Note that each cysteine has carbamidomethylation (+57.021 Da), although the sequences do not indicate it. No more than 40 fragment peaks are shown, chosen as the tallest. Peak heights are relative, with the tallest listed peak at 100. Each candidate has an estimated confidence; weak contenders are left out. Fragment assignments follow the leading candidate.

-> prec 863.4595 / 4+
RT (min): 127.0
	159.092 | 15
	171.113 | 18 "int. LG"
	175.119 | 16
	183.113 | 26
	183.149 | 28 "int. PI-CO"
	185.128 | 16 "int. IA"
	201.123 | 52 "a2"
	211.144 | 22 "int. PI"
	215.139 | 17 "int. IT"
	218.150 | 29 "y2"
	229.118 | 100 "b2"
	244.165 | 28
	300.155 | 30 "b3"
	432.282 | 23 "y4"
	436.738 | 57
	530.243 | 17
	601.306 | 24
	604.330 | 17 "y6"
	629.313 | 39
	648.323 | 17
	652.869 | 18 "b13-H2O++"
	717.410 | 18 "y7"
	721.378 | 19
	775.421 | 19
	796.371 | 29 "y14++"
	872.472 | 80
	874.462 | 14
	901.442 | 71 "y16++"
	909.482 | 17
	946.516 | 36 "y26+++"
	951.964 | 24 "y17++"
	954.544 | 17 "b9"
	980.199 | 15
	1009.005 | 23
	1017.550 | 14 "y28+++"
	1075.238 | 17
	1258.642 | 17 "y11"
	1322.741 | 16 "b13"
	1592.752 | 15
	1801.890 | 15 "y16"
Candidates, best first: {"LDATNVIARPALSIITPISMDHEQFLGDTLAK": "high, 90%"}
Molecular formula: C153H252N40O48S | Mass error: -4.0 ppm | Intensity explained: 58% | Bonds covered: 14 of 31 | Protein: Dihydrofolate synthase/folylpolyglutamate synthase (folC, Q5LLV3) | Measured neutral mass: 3449.809 Da

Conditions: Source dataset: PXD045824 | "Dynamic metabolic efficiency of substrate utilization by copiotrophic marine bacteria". Species in the dataset: Alteromonas macleodii and Ruegeria pomeroyi DSS-3. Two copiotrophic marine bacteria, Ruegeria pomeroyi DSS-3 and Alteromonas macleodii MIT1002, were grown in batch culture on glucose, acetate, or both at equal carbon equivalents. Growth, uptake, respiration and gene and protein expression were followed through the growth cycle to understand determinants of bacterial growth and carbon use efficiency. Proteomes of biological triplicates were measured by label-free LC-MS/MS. Sample conditions: strain: DSS-3; material: cells; medium: acetate. The proteins had been digested by trypsin. Acquired on Orbitrap Fusion.